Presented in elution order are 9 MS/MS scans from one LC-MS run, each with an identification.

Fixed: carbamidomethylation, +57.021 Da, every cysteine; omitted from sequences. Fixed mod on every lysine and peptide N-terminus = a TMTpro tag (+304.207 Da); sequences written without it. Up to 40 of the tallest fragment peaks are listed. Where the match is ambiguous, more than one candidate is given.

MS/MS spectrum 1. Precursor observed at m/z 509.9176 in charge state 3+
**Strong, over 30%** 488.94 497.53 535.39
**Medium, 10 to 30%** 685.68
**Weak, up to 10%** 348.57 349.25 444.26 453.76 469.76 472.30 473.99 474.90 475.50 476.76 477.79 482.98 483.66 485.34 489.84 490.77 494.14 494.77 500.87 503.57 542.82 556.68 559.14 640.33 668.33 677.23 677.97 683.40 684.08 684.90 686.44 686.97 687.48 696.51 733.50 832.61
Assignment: DDPTVHDGPDR
Match confidence: good
Precursor mass error: +1.6 ppm
Protein: Inositol hexakisphosphate kinase 1 (Ip6k1, Q6PD10)
Protein's organism: Mus musculus
Precursor neutral mass: 1526.731 Da
Marked peaks:
mz,ion
444.26,y4
696.51,y6
497.53,y9^2
535.39,b2
733.50,b4
832.61,b5

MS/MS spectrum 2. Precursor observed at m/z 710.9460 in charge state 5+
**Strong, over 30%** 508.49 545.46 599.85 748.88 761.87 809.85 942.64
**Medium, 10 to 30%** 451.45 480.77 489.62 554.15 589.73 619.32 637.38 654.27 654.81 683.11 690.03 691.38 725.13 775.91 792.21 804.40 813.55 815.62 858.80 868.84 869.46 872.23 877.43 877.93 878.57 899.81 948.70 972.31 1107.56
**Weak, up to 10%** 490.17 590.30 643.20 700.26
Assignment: EQEGETEAEGKEDEQEGETEAEGK
Match confidence: good
Precursor mass error: +1.0 ppm
Protein: Sodium/potassium/calcium exchanger 1 (Slc24a1, Q91WD8)
Protein's organism: Mus musculus
Precursor neutral mass: 3549.694 Da
Marked peaks:
mz,ion
451.45,y1
508.49,y2
637.38,y3
813.55,y12^2
877.93,y13^2
748.88,y15^3
815.62,y17^3
858.80,y18^3
877.43,b5
1107.56,b7

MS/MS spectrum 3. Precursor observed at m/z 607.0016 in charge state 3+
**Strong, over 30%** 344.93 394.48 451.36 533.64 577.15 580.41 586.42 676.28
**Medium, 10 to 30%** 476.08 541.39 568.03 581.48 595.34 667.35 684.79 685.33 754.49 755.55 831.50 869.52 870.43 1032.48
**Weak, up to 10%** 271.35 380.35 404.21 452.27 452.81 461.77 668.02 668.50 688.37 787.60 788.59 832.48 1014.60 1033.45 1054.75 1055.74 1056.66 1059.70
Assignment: VHFVYDSSEK
Match confidence: firm
Precursor mass error: +1.1 ppm
Protein: Lysosome-associated membrane glycoprotein 5 (Lamp5, Q9D387)
Protein's organism: Mus musculus
Precursor neutral mass: 1817.983 Da
Marked peaks:
mz,ion
451.36,y1
580.41,y2
667.35,y3
754.49,y4
869.52,y5
1032.48,y6
404.21,b1
541.39,b2
271.35,b2^2
688.37,b3
344.93,b3^2
787.60,b4
394.48,b4^2
476.08,b5^2
533.64,b6^2
577.15,b7^2
685.33,b9^2
1014.60,y6-H2O
568.03,b7-H2O^2
452.27,y1+i
581.48,y2+i
755.55,y4+i
1033.45,y6+i

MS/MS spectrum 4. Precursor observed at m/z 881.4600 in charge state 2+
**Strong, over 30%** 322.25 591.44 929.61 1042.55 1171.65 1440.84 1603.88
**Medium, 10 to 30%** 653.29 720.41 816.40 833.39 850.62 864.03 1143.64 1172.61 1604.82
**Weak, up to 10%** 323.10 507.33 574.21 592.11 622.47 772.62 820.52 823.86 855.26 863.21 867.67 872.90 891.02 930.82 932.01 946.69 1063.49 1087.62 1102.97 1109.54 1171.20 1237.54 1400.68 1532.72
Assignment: GYQYLLEPGDFR
Match confidence: firm
Precursor mass error: -0.2 ppm
Protein: Beta-crystallin B1 (Crybb1, Q9WVJ5)
Protein's organism: Mus musculus
Precursor neutral mass: 1760.905 Da
Marked peaks:
mz,ion
322.25,y2
591.44,y5
720.41,y6
833.39,y7
946.69,y8
1109.54,y9
1237.54,y10
1400.68,y11
653.29,b3
816.40,b4
929.61,b5
1042.55,b6
1171.65,b7
1440.84,b10
574.21,y5-NH3
507.33,b2-H2O
1143.64,a7
1172.61,b7+i

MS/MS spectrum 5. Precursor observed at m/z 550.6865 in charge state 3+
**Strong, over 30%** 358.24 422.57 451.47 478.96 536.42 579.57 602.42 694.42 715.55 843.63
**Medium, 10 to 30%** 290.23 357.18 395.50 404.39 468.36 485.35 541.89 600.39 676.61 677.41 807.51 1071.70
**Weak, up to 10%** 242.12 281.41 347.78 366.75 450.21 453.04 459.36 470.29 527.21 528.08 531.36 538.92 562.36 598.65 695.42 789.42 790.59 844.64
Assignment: LLALQLDQK
Match confidence: firm
Precursor mass error: +0.2 ppm
Protein: Retinol dehydrogenase 5 (Rdh5, O55240)
Protein's organism: Mus musculus
Precursor neutral mass: 1649.038 Da
Marked peaks:
mz,ion
451.47,y1
579.57,y2
290.23,y2^2
694.42,y3
347.78,y3^2
807.51,y4
404.39,y4^2
468.36,y5^2
531.36,b2
602.42,b3
715.55,b4
358.24,b4^2
843.63,b5
422.57,b5^2
478.96,b6^2
1071.70,b7
536.42,b7^2
600.39,b8^2
562.36,y2-NH3
677.41,y3-NH3
395.50,y4-H2O^2
459.36,y5-H2O^2
527.21,b7-H2O^2
695.42,y3+i
844.64,b5+i

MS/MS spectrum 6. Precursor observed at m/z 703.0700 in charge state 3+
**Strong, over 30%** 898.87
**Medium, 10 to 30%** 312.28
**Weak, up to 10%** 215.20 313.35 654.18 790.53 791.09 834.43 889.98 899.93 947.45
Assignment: KDLEIVLCSEPPV
Match confidence: good
Precursor mass error: -0.5 ppm
Protein: Calretinin (Calb2, Q08331)
Protein's organism: Mus musculus
Precursor neutral mass: 2106.188 Da
Marked peaks:
mz,ion
215.20,y2
312.28,y3
654.18,b6^2
898.87,b10^2

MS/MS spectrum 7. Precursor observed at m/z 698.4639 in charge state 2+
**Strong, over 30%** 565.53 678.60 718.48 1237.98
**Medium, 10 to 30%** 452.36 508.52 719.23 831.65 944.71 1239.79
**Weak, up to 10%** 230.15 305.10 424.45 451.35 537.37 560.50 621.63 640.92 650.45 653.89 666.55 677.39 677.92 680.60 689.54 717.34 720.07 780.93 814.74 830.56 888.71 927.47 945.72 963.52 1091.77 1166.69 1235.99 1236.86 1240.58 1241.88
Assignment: FIIPGIK
Match confidence: good
Alternative assignments: FLIIPGK, speculative
Precursor mass error: -1.0 ppm
Protein: Apolipoprotein B-100 (Apob, E9Q414)
Protein's organism: Mus musculus
Precursor neutral mass: 1394.913 Da
Marked peaks for the leading candidate:
mz,ion
451.35,y1
621.63,y3
718.48,y4
831.65,y5
944.71,y6
452.36,b1
565.53,b2
678.60,b3
424.45,a1
650.45,a3
689.54,precursor-H2O^2

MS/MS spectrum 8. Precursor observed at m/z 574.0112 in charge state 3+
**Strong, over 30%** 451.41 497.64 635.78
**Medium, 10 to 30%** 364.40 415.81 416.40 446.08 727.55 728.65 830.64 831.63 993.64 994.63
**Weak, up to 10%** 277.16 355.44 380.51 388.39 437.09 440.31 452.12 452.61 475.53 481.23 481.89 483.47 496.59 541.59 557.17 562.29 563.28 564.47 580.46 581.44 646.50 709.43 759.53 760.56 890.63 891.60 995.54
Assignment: VELIAYFEK
Match confidence: firm
Precursor mass error: +0.8 ppm
Protein: Methyl-CpG-binding protein 2 (Mecp2, Q9Z2D6)
Protein's organism: Mus musculus
Precursor neutral mass: 1719.012 Da
Marked peaks:
mz,ion
451.41,y1
580.46,y2
727.55,y3
364.40,y3^2
890.63,y4
446.08,y4^2
481.23,y5^2
646.50,b3
759.53,b4
380.51,b4^2
830.64,b5
415.81,b5^2
993.64,b6
497.64,b6^2
635.78,b8^2
581.44,y2+i
728.65,y3+i
760.56,b4+i
831.63,b5+i
891.60,y4+i
994.63,b6+i

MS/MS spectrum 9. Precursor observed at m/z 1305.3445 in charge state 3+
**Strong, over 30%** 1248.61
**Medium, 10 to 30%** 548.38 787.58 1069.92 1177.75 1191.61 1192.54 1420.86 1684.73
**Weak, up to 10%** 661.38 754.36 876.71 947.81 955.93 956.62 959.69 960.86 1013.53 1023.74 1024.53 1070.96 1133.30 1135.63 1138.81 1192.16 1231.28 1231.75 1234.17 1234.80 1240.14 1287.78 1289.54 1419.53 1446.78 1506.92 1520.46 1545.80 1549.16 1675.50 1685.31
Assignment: VFVHGDDLDGFFQEIDENILPADFGGTLPK
Match confidence: good
Precursor mass error: +1.2 ppm
Protein: Retinaldehyde-binding protein 1 (Rlbp1, Q9Z275)
Protein's organism: Mus musculus
Precursor neutral mass: 3913.012 Da
Marked peaks:
mz,ion
548.38,y2
876.71,y6
1023.74,y7
1138.81,y8
1420.86,y23^2
787.58,b4
959.69,b6
1506.92,b11
1069.92,b16^2
1191.61,b18^2

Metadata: The sample was prepared from Mus musculus. Proteomics part of a multi-omics study of retinal aging across nine genetically diverse mouse strains (C57BL/6J, 129S1/SvImJ, NZO/HlLtJ, WSB/EiJ, CAST/EiJ, PWK/PhJ, NOD/ShiLtJ, A/J, BALB/cJ) at 4, 12 and 18+ months in both sexes. Retinal samples were randomized into TMTpro 16-plex multiplexes with a pooled carrier channel, so each run mixes strains and ages. Experimental condition: material: retina; mixed conditions: nine mouse strains at 4, 12 and 18 months, both sexes, plus pooled carrier channel. The digesting enzyme was trypsin. Spectra were recorded on Orbitrap Eclipse using CID fragmentation. Fragments were measured at unit resolution, so match them within 0.5 m/z.